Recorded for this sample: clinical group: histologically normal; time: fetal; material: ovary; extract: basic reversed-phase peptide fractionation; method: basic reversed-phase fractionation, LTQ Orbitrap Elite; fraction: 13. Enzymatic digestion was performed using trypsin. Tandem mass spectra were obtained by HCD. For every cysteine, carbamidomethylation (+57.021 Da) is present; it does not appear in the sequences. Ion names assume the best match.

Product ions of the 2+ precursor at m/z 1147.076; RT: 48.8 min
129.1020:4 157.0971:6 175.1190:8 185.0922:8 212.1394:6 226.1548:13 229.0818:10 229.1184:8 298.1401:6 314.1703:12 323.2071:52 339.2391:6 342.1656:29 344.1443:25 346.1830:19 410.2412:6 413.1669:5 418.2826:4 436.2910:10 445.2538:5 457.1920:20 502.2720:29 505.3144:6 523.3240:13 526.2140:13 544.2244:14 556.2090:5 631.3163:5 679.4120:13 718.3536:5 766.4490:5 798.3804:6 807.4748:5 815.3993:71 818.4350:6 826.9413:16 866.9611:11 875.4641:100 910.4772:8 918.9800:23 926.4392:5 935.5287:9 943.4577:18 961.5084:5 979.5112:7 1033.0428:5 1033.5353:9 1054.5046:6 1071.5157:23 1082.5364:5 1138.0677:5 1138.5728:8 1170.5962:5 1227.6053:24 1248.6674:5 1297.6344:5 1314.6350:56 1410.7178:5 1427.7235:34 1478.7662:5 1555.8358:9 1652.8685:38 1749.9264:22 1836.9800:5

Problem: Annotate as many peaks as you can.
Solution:
175.12  y1 +R
346.18  y4 +GGG
445.25  y5 +V
502.27  y6 +G
631.32  y7 +E
718.35  y8 +S
815.40  y9 +P
943.46  y10 +Q
1071.52  y11 +Q
1170.60  y12 +V
1227.61  y13 +G
1314.64  y14 +S
1427.72  y15 +L
1652.87  y17 +PK
826.94  y17++
1749.93  y18 +P
875.46  y18++
918.98  y19++ +S
1033.04  y21++ +LD
229.08  b2 +(+42.01)-AD
342.17  b3 +L
457.19  b4 +D
544.22  b5 +S
979.51  b9
798.38  y9-NH3
926.44  y10-NH3
866.96  y18-NH3++
910.48  y19-NH3++
526.21  b5-H2O
314.17  a3
1138.07  prec-H2O++
129.10  internal GV-CO
157.10  internal GV
185.09  internal SP
226.15  internal PK
229.12  internal DL
323.21  internal PPK
339.24  internal PKL
344.14  internal DLD
410.24  internal SPPK
436.29  internal PPKL
523.32  internal PPKLS
1033.54  y21++ M+1
1138.57  prec-H2O++ M+1

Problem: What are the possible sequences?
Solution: (+42.01)-ADLDSPPKLSGVQQPSEGVGGGR
Confidence in the match: 99%